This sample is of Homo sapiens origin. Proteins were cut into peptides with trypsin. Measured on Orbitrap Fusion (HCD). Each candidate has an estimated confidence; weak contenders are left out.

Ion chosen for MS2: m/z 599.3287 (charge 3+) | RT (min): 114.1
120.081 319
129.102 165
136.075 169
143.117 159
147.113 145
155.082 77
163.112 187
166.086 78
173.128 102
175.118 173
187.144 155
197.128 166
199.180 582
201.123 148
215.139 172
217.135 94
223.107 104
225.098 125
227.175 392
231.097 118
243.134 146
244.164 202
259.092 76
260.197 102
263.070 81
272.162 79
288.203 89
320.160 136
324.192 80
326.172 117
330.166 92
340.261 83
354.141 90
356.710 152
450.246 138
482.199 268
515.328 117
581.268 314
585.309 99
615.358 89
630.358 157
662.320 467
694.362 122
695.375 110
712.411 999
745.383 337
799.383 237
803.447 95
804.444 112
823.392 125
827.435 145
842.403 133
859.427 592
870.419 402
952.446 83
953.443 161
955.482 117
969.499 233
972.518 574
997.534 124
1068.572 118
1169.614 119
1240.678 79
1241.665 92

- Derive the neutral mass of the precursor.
  Multiplying (m/z − 1.00728) by 3 gives a neutral mass of 1794.964 Da.

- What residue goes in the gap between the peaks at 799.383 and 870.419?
  A gap of 71.036 fits alanine (A), residue mass 71.037.

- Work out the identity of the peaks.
  175.118 (y1); 450.246 (y3); 662.320 (y5); 799.383 (y6); 870.419 (y7); 1169.614 (y10); 585.309 (y10(2+)); 215.139 (b2); 197.128 (b2-H2O); 326.172 (b3-H2O); 187.144 (a2); 272.162 (int(LAS)); 330.166 (int(TEV)); 120.081 (imm F)

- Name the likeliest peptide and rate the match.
  ITEVLASLVAHPDFQR
Confidence in the match: 0.99
Also possible: n/a

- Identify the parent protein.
  2-oxoglutarate and iron-dependent oxygenase JMJD4 (JMJD4, Q9H9V9), residues 375 to 390.

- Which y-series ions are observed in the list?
  y1, y3, y5, y6, y7 and y10.

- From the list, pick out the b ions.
  b2.